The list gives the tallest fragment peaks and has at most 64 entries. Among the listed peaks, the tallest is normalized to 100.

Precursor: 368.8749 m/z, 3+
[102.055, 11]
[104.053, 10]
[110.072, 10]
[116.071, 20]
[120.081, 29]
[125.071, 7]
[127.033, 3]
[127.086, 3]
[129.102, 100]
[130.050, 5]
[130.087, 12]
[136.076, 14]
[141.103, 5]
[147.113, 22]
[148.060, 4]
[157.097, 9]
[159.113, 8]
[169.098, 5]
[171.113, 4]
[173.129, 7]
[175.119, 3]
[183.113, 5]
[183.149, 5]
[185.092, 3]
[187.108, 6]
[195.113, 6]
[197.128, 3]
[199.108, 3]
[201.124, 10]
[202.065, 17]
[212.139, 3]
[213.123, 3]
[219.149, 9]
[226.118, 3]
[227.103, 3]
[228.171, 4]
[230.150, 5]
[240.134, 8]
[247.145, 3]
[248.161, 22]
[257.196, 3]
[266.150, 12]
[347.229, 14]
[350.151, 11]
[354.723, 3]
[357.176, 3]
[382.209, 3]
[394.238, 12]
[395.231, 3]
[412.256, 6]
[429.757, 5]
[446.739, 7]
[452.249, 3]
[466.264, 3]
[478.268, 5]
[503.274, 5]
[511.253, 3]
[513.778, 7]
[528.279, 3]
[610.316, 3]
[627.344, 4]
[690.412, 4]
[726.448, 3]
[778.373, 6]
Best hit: VKVGNEMVTK (almost certain)
Modifications: none
Molecular formula: C47H85N13O15S
Theoretical neutral mass: 1103.6009 Da
Bond coverage: 7 of 9
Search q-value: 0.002
Precursor neutral mass: 1103.603 Da
Order not fixed by the main ion series: G4-E6
Fragment assignments:
147.11,y1
248.16,y2
347.23,y3
478.27,y4
778.37,y7
503.27,y9(2+)
228.17,b2
627.34,b6
129.10,y1-H2O
130.09,y1-NH3
230.15,y2-H2O
116.07,y2-NH3(2+)
610.32,b6-NH3
102.06,Imm-E
104.05,Imm-M

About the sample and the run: Organism of origin: Siniperca chuatsi. Recorded for this sample: material: fermented fish (Chouguiyu); treatment: spontaneous fermentation; time: 8 days fermentation; extract: peptide extract (0.01 M HCl, ethanol deproteinised). Data were acquired on peptides that had not been treated with a protease. Mass spectrometer Q Exactive HF, fragmentation HCD.